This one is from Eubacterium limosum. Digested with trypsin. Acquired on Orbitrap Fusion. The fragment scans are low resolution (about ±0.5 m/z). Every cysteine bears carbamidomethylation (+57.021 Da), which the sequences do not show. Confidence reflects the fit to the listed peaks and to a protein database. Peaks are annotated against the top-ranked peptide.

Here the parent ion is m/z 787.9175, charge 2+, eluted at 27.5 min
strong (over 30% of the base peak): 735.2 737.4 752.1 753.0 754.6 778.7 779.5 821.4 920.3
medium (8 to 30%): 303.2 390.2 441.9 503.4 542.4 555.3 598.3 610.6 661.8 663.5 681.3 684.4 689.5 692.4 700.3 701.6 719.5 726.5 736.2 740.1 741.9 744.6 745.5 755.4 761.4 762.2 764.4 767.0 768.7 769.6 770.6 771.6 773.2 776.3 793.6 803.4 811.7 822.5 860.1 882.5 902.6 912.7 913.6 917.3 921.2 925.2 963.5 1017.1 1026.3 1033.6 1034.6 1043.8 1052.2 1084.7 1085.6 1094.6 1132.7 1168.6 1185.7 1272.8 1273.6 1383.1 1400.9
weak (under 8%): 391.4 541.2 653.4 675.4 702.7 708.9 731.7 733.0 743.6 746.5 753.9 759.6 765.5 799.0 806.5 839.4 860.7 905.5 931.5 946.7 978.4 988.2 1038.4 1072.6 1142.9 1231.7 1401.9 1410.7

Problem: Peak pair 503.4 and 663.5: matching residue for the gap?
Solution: Spacing 160.1 -> cysteine (C) with carbamidomethylation, residue mass 160.0.

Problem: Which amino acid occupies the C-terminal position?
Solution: Arginine, symbol R.

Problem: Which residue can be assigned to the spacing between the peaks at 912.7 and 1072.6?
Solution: They sit 159.9 apart, and that matches cysteine (C) with carbamidomethylation (residue mass 160.0).

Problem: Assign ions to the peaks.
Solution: 303.2 = y2, 390.2 = y3, 503.4 = y4, 542.4 = b6, 663.5 = y5, 754.6 = b8, 764.4 = y6, 765.5 = y6 13C, 778.7 = precursor-H2O^2+, 793.6 = b9-H2O, 811.7 = b9, 821.4 = y7, 822.5 = y7 13C, 912.7 = b10, 1033.6 = y9, 1034.6 = y9 13C, 1072.6 = b11, 1132.7 = y10, 1168.6 = b12-NH3, 1185.7 = b12, 1231.7 = y11, 1272.8 = b13, 1273.6 = b13 13C, 1400.9 = b14, 1401.9 = b14 13C

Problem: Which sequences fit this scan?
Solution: NSAAVVLVGTCISQR
ID confidence: confident, 99%